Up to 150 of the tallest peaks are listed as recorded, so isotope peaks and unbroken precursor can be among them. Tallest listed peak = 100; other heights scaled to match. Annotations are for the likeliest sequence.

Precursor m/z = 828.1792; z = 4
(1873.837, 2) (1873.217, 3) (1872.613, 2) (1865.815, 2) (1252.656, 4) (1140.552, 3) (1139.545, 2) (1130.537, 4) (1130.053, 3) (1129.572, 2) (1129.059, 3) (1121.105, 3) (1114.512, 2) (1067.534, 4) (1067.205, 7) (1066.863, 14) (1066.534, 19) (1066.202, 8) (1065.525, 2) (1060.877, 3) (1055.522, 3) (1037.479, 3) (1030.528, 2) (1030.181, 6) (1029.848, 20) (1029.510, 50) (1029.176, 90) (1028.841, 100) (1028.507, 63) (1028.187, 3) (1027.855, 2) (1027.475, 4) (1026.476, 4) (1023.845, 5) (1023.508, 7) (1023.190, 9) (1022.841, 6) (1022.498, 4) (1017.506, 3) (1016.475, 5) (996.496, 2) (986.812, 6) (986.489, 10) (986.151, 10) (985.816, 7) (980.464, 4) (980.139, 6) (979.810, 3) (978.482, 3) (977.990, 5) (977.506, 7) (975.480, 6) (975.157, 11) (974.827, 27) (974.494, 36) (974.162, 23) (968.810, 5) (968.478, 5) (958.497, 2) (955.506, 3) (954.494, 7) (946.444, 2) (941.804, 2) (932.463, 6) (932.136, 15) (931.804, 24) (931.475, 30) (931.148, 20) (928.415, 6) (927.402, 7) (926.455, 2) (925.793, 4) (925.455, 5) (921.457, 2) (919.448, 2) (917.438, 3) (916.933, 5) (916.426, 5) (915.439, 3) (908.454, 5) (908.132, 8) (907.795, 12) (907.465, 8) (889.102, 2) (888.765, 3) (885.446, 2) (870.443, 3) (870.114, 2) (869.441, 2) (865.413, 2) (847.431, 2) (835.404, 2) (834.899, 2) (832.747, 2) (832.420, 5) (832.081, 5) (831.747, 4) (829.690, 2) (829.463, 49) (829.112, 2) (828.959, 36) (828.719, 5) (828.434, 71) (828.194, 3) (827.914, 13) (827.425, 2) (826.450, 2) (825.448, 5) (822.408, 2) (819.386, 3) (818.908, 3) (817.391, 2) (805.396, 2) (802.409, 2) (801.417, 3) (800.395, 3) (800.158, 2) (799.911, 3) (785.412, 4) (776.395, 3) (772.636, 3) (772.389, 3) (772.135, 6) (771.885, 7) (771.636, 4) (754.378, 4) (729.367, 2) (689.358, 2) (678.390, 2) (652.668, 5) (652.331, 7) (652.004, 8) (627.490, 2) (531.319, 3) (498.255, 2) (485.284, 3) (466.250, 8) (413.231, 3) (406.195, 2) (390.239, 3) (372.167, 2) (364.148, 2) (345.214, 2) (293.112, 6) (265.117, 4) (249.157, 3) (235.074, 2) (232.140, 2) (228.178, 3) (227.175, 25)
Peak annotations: y25³⁺ iso1 at 1028.841, y25³⁺ iso2 at 1029.176, y25³⁺ at 1028.507, y25³⁺ iso3 at 1029.510, y24³⁺ iso1 at 974.494, y23³⁺ iso1 at 931.475, y24³⁺ iso2 at 974.827, b2 at 227.175, y23³⁺ iso2 at 931.804, y24³⁺ at 974.162, y23³⁺ at 931.148, y26³⁺ iso1 at 1066.534, y23³⁺ iso3 at 932.136, y26³⁺ iso2 at 1066.863, y22³⁺ iso1 at 907.795, y24³⁺ iso3 at 975.157, y22³⁺ at 907.465, y26³⁺ at 1066.202, y22³⁺ iso2 at 908.132, y26³⁺ iso3 at 1067.205, y25⁴⁺ iso1 at 771.885, y7 at 954.494, y25⁴⁺ iso2 at 772.135, YE internal at 293.112, y20³⁺ iso2 at 832.420, y20³⁺ iso1 at 832.081, y6 at 825.448, y25⁴⁺ at 771.636, YE-CO internal at 265.117, y10 at 1252.656, y20³⁺ at 831.747, b2 iso1 at 228.178, b3 at 390.239, y25⁴⁺ iso3 at 772.389, y6²⁺ at 413.231, y4 at 531.319, b19²⁺ at 1129.059, b13-H2O²⁺ at 799.911, y7 iso1 at 955.506, b10-NH3 at 1140.552, b18³⁺ at 729.367, b10-H2O at 1139.545, y6 iso1 at 826.450, y5 at 678.390, y21³⁺ at 869.441, YEA internal at 364.148, LYE internal at 406.195, y20³⁺ iso3 at 832.747, y14²⁺ at 847.431
Proposed peptide: LLYEANLPENFRRPQTDQAVEFFIRDK
Posterior probability: 0.99
PTMs: none
Chemical formula: C150H229N41O44
Monoisotopic mass: 3308.6942 Da
Mass error: -2.0 ppm
Cleavages seen: 15 of 26
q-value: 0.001
Protein's organism: Homo sapiens
Order not fixed by the main ion series: P8-R13, P14-D17, I24-K27

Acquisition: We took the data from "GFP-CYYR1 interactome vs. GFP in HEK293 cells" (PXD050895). The sample was sourced from Homo sapiens. The study asks which proteins interact with the previously uncharacterised protein CYYR1. HEK293 cells were transfected with GFP-CYYR1 or GFP alone, and lysates were purified on GFP-Trap resin and compared by label-free quantitative proteomics, with five biological replicates per condition. GFP-Trap pull-down from transfected HEK293 lysates, on-bead trypsin/LysC digestion, C18 StageTip desalting; nanoLC (50 cm C18, 91 min gradient) on Q Exactive HF-X, data-dependent top-20 HCD, label-free quantification. The sample: strain: HEK293; material: cell lysate; extract: GFP-Trap affinity pull-down. The protease used was trypsin. Acquisition details: instrument Q Exactive HF-X, fragmentation HCD.